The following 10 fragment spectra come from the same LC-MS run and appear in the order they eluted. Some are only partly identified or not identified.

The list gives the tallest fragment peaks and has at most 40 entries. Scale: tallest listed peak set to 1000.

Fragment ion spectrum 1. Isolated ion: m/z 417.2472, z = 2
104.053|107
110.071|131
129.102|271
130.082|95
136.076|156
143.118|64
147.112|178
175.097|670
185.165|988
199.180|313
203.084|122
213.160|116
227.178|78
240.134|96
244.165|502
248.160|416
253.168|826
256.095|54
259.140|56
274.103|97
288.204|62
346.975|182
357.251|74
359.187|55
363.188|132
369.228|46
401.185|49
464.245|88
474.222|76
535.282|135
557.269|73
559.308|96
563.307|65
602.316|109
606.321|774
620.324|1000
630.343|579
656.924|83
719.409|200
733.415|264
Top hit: VIGSLDTK as its M+1 isotope 0.90
Modified residues: none | Intensity explained: 37% | Bond coverage: 6 of 7
Peaks accounted for:
147.112	y1
248.160	y2
363.188	y3
563.307	y5
620.324	y6
733.415	y7
213.160	b2
129.102	y1-H2O
602.316	y6-H2O
185.165	a2

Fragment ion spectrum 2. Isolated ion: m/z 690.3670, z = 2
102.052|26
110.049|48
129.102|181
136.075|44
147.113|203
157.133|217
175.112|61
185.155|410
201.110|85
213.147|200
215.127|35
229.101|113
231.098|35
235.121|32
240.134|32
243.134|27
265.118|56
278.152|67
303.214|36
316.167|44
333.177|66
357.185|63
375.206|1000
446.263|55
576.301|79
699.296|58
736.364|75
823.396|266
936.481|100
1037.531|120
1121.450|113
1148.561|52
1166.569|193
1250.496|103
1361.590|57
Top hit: IVETISTQMQTK as its M+1 isotope 0.99
Modified residues: none | Intensity explained: 27% | Bond coverage: 6 of 11
Peaks accounted for:
147.113	y1
736.364	y6
823.396	y7
936.481	y8
1037.531	y9
1166.569	y10
129.102	y1-H2O
1148.561	y10-H2O

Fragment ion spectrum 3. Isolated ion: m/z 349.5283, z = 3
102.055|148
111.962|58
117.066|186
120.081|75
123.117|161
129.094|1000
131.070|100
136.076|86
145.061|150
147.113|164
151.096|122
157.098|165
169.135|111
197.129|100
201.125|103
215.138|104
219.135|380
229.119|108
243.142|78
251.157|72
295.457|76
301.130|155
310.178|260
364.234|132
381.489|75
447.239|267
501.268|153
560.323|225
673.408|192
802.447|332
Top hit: SGVELLHYK as its M+1 isotope 0.99
Modified residues: none | Intensity explained: 40% | Bond coverage: 7 of 8
Peaks accounted for:
147.113	y1
310.178	y2
447.239	y3
560.323	y4
673.408	y5
802.447	y6
145.061	b2
117.066	a2
364.234	LLH internal
102.055	imm(E)
136.076	imm(Y)

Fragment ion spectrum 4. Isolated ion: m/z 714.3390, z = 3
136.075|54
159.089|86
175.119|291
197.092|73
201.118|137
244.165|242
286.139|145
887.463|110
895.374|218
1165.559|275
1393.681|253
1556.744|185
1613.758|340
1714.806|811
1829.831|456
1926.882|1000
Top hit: VNPDTGYIDYDRLEENAR as its M+1 isotope 0.99
Modified residues: none | Intensity explained: 82% | Bond coverage: 9 of 17
Peaks accounted for:
175.119	y1
887.463	y7
1165.559	y9
1393.681	y11
1556.744	y12
1613.758	y13
1714.806	y14
1829.831	y15
1926.882	y16
197.092	b2-NH3
136.075	imm(Y)

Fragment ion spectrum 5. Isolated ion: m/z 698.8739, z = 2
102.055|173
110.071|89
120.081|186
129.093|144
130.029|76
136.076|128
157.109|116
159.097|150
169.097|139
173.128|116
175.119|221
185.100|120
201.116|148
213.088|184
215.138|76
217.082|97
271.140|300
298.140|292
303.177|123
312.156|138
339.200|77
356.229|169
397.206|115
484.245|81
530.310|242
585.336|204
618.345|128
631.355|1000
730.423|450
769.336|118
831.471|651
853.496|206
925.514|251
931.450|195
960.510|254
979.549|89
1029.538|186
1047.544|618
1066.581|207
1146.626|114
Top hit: ETVSFTITGVVDK as its M+1 isotope 0.80
Peaks accounted for:
618.345	y6
979.549	y9
1066.581	y10
213.088	b2-H2O
312.156	b3-H2O
102.055	a1
120.081	imm(F)

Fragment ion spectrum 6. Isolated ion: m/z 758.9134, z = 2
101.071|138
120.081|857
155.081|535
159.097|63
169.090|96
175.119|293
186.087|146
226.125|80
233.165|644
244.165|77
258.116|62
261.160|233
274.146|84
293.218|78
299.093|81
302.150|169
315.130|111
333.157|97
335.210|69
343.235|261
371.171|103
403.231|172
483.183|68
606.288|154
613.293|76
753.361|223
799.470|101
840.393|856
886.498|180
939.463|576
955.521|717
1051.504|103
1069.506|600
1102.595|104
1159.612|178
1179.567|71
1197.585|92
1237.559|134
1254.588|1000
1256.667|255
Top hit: FLPGFS(-h2o)SGASQLPVK 0.90
Modified residues: dehydration on S6 | Intensity explained: 40% | Bond coverage: 7 of 14
Peaks accounted for:
343.235	y3
799.470	y8
886.498	y9
955.521	y10
1102.595	y11
1159.612	y12
1256.667	y13
261.160	b2
233.165	a2
302.150	PGF internal
371.171	PGFS(-h2o) internal
101.071	imm(Q)
120.081	imm(F)

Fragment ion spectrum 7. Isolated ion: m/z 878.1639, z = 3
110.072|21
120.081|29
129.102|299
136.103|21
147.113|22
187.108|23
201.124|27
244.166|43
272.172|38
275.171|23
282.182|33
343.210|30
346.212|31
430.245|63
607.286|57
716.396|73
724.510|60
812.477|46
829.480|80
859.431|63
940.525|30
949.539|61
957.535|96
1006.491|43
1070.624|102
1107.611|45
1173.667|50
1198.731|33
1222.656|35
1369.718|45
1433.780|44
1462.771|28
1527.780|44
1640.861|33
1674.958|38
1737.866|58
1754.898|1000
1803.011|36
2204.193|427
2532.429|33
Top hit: VSLKPAHIEESLEKLQIEIQAGAK as its M+1 isotope 0.90
Modified residues: none | Intensity explained: 46% | Bond coverage: 11 of 23
Peaks accounted for:
147.113	y1
275.171	y3
346.212	y4
716.396	y7
829.480	y8
957.535	y9
1070.624	y10
1198.731	y11
2204.193	y20
2532.429	y23
187.108	b2
1433.780	b13
1674.958	b15
1803.011	b16
129.102	y1-H2O
201.124	y2-NH3
940.525	y9-NH3
282.182	b3-H2O
949.539	b17-H2O^2+
110.072	imm(H)

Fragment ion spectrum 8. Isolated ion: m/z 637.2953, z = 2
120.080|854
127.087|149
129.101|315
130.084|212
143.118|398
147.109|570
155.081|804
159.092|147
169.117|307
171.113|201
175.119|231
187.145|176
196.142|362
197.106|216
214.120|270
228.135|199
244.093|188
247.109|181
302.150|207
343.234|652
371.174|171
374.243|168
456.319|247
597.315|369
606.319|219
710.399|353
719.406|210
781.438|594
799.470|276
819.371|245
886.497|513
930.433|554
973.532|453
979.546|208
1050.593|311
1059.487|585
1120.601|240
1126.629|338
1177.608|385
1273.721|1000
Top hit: VNEC(mmts)ALQFFR as its M+1 isotope 0.99
Modified residues: methylthio (MMTS) blocking on C4 | Intensity explained: 23% | Bond coverage: 6 of 9
Peaks accounted for:
175.119	y1
597.315	y4
710.399	y5
781.438	y6
930.433	y7
214.120	b2
120.080	imm(F)

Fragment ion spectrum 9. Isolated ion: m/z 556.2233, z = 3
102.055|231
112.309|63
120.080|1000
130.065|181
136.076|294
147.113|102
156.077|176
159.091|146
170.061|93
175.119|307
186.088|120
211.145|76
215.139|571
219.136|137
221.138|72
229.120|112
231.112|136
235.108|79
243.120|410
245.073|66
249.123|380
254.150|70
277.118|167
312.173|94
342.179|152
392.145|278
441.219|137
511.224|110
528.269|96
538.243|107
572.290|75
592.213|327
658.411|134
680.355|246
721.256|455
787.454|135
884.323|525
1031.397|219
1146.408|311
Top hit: LEFEDFYEC(mmts)MHR as its M+2 isotope 0.99
Modified residues: methylthio (MMTS) blocking on C9 | Intensity explained: 62% | Bond coverage: 7 of 11
Peaks accounted for:
175.119	y1
312.173	y2
592.213	y4
721.256	y5
884.323	y6
1031.397	y7
1146.408	y8
215.139	a2
249.123	EF-CO internal
277.118	EF internal
392.145	FED internal
102.055	imm(E)
120.080	imm(F)
136.076	imm(Y)

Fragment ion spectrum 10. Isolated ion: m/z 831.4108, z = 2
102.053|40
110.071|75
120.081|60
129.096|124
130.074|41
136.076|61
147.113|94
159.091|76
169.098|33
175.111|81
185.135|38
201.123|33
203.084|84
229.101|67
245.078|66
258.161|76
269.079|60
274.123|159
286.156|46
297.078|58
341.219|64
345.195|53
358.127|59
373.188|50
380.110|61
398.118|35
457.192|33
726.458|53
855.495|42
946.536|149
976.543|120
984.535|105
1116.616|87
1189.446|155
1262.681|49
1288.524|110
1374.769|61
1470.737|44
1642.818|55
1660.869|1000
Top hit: C(mmts)FTFGIGEGASTALIK as its M+1 isotope 0.65
Peaks accounted for:
147.113	y1
946.536	y10
1116.616	y12
297.078	b2
398.118	b3
1288.524	b13
380.110	b3-H2O
269.079	a2
102.053	imm(E)
120.081	imm(F)

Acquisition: Sample from Acipenser baerii. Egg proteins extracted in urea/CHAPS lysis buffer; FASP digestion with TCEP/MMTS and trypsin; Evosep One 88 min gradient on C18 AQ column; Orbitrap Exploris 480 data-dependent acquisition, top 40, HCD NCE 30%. enzyme=trypsin. What were the spectra measured on? Orbitrap Exploris 480.